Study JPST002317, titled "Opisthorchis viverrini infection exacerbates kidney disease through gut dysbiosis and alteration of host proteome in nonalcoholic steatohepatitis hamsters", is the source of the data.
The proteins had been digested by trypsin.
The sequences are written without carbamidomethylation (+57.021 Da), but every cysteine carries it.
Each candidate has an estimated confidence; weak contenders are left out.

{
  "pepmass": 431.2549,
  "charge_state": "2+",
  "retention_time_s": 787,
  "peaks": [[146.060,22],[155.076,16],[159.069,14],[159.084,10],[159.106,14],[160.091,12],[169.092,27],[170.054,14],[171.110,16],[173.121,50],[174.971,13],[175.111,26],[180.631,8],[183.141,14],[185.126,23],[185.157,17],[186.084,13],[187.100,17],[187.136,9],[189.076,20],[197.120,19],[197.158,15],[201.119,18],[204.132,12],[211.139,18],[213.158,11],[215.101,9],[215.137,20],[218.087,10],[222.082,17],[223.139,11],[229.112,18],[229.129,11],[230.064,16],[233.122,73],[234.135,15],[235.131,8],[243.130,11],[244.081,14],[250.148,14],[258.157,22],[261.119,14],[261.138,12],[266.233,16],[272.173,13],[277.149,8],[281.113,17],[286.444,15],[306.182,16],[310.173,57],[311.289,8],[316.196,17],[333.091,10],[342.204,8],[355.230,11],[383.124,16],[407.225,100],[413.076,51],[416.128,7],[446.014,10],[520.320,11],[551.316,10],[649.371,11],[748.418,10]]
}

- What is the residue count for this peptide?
  Residue count: 7.

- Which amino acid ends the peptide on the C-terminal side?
  K (lysine).

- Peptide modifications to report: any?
  None to report.

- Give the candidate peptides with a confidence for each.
  IVELPYK [95%]

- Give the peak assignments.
  407.225: y3
310.173: y2
213.158: b2
748.418: y6
342.204: b3

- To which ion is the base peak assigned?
  The peak at m/z 407.225 is assigned to y3, which represents the last 3 residues (PYK), charge 1+.

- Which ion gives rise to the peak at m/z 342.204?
  Peak m/z 342.204 -> b3: the first 3 residues (IVE), charge 1+.